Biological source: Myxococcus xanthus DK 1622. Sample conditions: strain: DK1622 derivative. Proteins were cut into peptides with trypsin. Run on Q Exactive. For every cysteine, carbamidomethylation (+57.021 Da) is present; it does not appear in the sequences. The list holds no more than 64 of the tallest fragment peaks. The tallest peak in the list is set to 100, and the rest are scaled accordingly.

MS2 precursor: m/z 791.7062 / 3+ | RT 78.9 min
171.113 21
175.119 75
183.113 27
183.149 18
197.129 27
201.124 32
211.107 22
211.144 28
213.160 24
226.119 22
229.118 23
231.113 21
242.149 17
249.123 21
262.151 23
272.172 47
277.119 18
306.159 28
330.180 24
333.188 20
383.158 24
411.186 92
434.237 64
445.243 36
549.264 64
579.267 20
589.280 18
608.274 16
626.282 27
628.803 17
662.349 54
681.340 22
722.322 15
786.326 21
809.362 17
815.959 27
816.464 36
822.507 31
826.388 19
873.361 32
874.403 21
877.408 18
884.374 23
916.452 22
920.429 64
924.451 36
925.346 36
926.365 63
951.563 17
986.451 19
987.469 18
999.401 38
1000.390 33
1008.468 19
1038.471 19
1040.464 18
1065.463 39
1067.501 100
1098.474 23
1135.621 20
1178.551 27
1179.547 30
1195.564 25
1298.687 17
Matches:
- EVGDPAGPPGMGLQFEELDTASR (confidence 99%)
Mods: none
Elemental formula: C101H157N27O37S
Calculated monoisotopic mass: 2372.0954 Da
Precursor mass error: +0.6 ppm
Bonds covered: 13 of 22
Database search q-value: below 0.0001
Protein: DnaK family protein (MXAN_6605, Q1CY00)
Species: Myxococcus xanthus
Neutral mass: 2372.097 Da
Ion assignments: 1067.50 (y9); 175.12 (y1); 549.26 (y5); 434.24 (y4); 920.43 (y8); 662.35 (y6); 1065.46 (b12); 201.12 (a2); 1179.55 (b13 13C); 626.28 (b7); 1178.55 (b13); 1195.56 (y10); 383.16 (b4-H2O); 229.12 (b2); 262.15 (y2); 226.12 (int PAG); 211.11 (b2-H2O); 333.19 (y3); 589.28 (y10-H2O(2+)); 877.41 (b10); 608.27 (b7-H2O)